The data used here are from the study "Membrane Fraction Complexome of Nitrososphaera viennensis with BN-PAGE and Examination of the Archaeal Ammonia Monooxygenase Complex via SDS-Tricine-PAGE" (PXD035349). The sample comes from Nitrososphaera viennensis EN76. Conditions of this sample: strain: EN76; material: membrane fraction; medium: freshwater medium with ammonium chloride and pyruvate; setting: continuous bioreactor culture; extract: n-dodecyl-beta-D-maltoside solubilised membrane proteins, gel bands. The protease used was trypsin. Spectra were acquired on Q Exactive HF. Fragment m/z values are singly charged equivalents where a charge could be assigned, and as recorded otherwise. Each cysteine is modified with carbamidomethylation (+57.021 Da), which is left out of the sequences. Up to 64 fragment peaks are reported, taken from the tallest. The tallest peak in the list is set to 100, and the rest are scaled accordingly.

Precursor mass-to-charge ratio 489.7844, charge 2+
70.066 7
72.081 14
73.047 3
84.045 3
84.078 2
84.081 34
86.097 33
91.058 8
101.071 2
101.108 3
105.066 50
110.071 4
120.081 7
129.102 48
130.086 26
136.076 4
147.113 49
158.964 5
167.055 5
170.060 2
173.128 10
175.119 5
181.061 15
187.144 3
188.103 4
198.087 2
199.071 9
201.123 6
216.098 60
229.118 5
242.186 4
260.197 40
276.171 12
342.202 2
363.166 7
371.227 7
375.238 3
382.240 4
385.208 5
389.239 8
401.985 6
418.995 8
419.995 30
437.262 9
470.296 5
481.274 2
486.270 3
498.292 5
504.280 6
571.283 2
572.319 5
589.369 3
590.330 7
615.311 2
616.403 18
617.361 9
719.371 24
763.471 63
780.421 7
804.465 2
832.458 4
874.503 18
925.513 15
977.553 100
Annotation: 147.113 y1, 260.197 y2, 389.239 y3, 616.403 y5, 763.471 y6, 382.240 y6++, 216.098 b2, 363.166 b3, 590.330 b5, 719.371 b6, 832.458 b7, 129.102 y1-H2O, 130.086 y1-NH3, 242.186 y2-H2O, 371.227 y3-H2O, 470.296 y4-H2O, 874.503 y7-NH3, 437.262 y7-H2O++, 198.087 b2-H2O, 199.071 b2-NH3, 572.319 b5-H2O, 188.103 a2, 804.465 a7, 481.274 p-NH3++, 201.123 int(VE-CO), 229.118 int(VE), 276.171 int(FK), 342.202 int(VEI), 375.238 int(FKV), 504.280 int(FKVE), 72.081 imm(V), 84.045 imm(E-H2O), 84.081 imm(K-NH3), 86.097 imm(L/I), 101.071 imm(Q), 101.108 imm(K), 120.081 imm(F)
Leading candidate: SQFKVEIK
Posterior probability: 99%
PTMs: none; Elemental formula: C45H75N11O13; Theoretical neutral mass: 977.5546 Da; Precursor mass error: -0.3 ppm; Explained intensity: 64%; Backbone bonds with an ion: 5 of 7; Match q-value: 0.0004; Source protein: Radical SAM domain protein (NVIE_028400, A0A060HKS1); Species: Nitrososphaera viennensis; Measured neutral mass: 977.554 Da